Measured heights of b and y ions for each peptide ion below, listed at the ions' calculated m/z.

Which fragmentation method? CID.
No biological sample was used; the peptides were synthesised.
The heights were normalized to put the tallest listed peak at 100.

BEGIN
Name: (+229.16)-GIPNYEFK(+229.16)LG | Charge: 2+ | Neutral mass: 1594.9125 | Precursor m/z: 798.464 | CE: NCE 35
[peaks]
1196.651=100 = y8;
704.405=37 = b8^2+;
400.276=30 = b2;
760.948=21 = b9^2+;
287.192=17 = b1;
693.450=16 = y4;
903.477=12 = b6;
822.492=7 = y5;
546.381=6 = y3;
985.556=6 = y6;
611.371=4 = b4;
774.435=4 = b5;
1050.546=4 = b7;
1099.599=4 = y7;
598.829=2 = y8^2+;
1309.735=2 = y9
END

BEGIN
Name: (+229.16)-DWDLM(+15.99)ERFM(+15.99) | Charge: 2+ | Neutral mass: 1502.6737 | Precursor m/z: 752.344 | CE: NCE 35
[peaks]
646.303=100 = b3;
858.385=51 = y6;
345.197=21 = b1;
669.821=21 = b8^2+;
596.287=15 = b7^2+;
1159.491=15 = y8;
1035.465=10 = b6;
469.223=8 = y3;
745.301=6 = y5;
759.387=6 = b4;
313.122=4 = y2;
531.276=4 = b2;
906.423=4 = b5;
973.412=4 = y7;
598.265=2 = y4
END

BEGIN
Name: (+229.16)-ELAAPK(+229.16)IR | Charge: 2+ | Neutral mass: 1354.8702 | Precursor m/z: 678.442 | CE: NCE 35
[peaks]
614.371=100 = b4;
997.672=98 = y7;
742.514=97 = y4;
359.213=90 = b1;
499.340=84 = y7^2+;
543.334=82 = b3;
884.588=82 = y6;
813.551=66 = y5;
472.297=62 = b2;
591.387=51 = b7^2+;
1181.766=41 = b7;
534.845=23 = b6^2+;
1068.682=8 = b6;
442.798=5 = y6^2+;
288.203=3 = y2;
371.760=3 = y4^2+;
407.279=3 = y5^2+;
645.461=3 = y3;
711.424=3 = b5
END

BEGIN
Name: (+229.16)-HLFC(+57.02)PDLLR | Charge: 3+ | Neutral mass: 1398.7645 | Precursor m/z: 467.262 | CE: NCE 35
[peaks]
613.367=100 = y5;
394.210=89 = b4^2+;
387.202=37 = y6^2+;
627.382=36 = b3;
307.187=26 = y5^2+;
480.313=25 = b2;
773.397=23 = y6;
314.194=16 = b3^2+;
367.229=12 = b1;
401.287=12 = y3;
460.737=11 = y7^2+;
787.412=11 = b4;
500.250=7 = b6^2+;
516.314=6 = y4;
175.119=3 = y1;
240.660=3 = b2^2+;
517.279=3 = y8^2+;
556.792=3 = b7^2+;
288.203=2 = y2
END

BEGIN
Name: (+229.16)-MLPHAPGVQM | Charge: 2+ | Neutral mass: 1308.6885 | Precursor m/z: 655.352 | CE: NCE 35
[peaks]
779.444=100 = b5;
531.260=77 = y5;
708.406=40 = b4;
580.826=28 = b9^2+;
474.295=20 = b2;
602.297=17 = y6;
516.797=16 = b8^2+;
467.263=13 = b7^2+;
390.225=10 = b5^2+;
1032.586=8 = b8;
278.117=4 = y2;
361.211=4 = b1;
475.250=4 = y9^2+;
836.408=4 = y8;
571.348=3 = b3;
377.185=1 = y3;
438.752=1 = b6^2+;
933.518=1 = b7
END